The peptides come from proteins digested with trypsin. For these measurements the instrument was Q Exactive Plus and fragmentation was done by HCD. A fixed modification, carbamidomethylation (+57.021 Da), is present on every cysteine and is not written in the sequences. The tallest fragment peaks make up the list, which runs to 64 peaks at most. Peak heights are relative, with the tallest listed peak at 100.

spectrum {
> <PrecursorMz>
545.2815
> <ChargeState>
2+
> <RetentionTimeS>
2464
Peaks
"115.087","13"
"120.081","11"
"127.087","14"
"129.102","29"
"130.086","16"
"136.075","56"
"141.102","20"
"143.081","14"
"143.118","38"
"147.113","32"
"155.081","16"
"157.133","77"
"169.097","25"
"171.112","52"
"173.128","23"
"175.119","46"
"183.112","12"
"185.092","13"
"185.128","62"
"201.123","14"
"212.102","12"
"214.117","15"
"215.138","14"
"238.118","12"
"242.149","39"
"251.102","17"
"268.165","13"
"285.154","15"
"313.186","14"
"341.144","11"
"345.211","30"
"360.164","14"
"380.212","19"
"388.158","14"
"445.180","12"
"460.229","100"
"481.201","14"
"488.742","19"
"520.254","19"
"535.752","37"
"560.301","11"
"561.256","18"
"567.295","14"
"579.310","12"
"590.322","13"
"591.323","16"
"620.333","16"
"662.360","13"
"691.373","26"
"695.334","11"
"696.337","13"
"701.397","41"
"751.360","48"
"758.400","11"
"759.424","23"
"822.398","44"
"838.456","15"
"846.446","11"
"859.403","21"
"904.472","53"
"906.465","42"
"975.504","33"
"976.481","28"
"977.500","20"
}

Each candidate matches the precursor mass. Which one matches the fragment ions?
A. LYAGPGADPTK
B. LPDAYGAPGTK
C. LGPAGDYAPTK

C. The matched b and y ions number 4 for A, 3 for B and 9 for C.

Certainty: near certain
Fragment annotation: y1-H2O 129.102, y1-NH3 130.086, immonium Y 136.075, a2 143.118, y1 147.113, b2 171.112, b3 268.165, int(PAGD) 341.144, y3 345.211, y9²⁺ 460.229, y10²⁺ 488.742, y5 579.310, y7 751.360, y8 822.398